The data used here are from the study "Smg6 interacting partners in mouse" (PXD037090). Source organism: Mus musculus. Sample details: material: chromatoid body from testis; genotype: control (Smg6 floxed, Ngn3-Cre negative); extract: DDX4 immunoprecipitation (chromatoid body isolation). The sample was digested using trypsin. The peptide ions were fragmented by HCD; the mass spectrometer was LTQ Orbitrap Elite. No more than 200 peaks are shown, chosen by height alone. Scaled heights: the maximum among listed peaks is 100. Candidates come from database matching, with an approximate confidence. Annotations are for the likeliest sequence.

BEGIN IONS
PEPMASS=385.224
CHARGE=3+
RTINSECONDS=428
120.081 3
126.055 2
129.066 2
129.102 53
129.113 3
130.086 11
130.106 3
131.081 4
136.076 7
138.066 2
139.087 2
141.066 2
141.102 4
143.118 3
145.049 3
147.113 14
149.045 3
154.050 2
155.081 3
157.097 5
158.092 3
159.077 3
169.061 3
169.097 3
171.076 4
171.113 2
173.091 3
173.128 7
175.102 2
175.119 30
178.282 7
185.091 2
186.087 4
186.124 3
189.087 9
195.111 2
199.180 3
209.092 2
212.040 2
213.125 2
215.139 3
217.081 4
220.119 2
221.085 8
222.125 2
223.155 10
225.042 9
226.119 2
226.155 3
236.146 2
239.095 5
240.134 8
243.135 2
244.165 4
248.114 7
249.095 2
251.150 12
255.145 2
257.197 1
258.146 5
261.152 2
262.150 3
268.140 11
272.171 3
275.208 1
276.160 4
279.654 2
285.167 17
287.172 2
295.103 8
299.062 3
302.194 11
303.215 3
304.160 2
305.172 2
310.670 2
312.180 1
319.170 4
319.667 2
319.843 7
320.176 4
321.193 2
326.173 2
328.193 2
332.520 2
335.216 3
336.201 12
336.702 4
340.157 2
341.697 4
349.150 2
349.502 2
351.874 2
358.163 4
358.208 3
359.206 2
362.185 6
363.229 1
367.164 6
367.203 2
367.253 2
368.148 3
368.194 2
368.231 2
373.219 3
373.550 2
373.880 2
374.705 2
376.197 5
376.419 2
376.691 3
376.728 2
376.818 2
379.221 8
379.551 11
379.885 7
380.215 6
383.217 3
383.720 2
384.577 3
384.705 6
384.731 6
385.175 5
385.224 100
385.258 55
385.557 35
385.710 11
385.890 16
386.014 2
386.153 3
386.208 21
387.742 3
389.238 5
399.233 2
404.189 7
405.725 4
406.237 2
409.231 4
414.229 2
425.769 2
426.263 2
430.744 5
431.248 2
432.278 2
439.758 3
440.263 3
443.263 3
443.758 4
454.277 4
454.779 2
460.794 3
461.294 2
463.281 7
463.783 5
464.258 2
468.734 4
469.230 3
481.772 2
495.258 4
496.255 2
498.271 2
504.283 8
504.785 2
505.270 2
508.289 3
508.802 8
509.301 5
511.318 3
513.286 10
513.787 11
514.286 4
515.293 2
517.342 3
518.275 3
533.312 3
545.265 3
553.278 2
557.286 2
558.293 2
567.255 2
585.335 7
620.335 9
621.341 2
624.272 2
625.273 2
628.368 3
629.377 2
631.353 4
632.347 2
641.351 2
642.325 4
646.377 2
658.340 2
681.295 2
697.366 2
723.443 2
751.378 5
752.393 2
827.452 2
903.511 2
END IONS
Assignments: 129.102 (y1-H2O); 130.086 (y1-NH3); 130.106 (y1-H2O isotope); 147.113 (y1); 223.155 (a2); 251.150 (b2); 258.146 (y2-H2O); 276.160 (y2); 319.170 (b5 2+); 362.185 (b3-H2O); 374.705 (b6-NH3 2+); 379.221 (precursor-H2O 3+); 379.551 (precursor-NH3 3+); 379.885 (precursor-NH3 3+ isotope); 383.217 (b6 2+); 383.720 (b6 2+ isotope); 385.224 (precursor 3+); 385.557 (precursor 3+ isotope); 385.890 (precursor 3+ 2nd isotope); 387.742 (y6 2+); 389.238 (y3); 439.758 (b7 2+); 440.263 (b7 2+ isotope); 443.263 (y7-H2O 2+); 504.283 (b8 2+); 504.785 (b8 2+ isotope); 508.289 (b4); 508.802 (y8 2+); 509.301 (y8 2+ isotope); 517.342 (y4); 628.368 (y5-H2O); 629.377 (y5-H2O isotope); 646.377 (y5); 903.511 (y7)
Putative peptide: HLEKEKLEK
Confidence: secure
Next best: nothing close
PTMs: none
Monoisotopic mass: 1152.6503 Da
Matched intensity: 35%
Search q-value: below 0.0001
From protein: Isoaspartyl peptidase/L-asparaginase (Asrgl1, Q8C0M9)
Neutral mass: 1152.650 Da
Order not shown by the fragments: none